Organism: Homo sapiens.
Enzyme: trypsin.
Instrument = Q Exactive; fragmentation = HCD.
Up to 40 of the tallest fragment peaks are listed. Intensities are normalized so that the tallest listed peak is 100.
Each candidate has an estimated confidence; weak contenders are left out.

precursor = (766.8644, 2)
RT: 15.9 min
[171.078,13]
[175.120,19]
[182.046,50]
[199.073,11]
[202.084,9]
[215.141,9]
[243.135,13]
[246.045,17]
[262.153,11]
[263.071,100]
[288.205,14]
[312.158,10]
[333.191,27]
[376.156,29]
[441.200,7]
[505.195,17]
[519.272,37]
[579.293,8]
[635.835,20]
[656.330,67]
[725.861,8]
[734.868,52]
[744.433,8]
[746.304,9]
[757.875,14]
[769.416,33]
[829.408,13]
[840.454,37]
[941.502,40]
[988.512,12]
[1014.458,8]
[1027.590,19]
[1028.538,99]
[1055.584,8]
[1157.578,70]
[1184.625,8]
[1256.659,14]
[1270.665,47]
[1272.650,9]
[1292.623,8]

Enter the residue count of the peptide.
Length: 13 residues.

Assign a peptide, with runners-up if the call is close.
DM[+15.9949]LESTAIHWASR
Conf.: very strong, 99%
Competing matches: none

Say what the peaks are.
mz,ion
175.120,y1
199.073,b2-CH4SO
215.141,internal LE-CO
243.135,internal LE
262.153,y2
263.071,b2
312.158,b3-CH4SO
333.191,y3
376.156,b3
441.200,b4-CH4SO
505.195,b4
519.272,y4
579.293,y10^2
635.835,y11^2
656.330,y5
734.868,precursor-CH4SO^2
746.304,b7-H2O
769.416,y6
840.454,y7
941.502,y8
1014.458,b9
1028.538,y9
1157.578,y10
1270.665,y11

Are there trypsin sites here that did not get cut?
It has none.

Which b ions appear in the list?
b2, b3, b4 and b9.

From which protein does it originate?
Ankyrin repeat domain-containing protein 1 (ANKRD1, Q15327), residues 183 to 195.

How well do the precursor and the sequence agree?
Theoretical m/z = 766.8617, thus error = +3.5 ppm.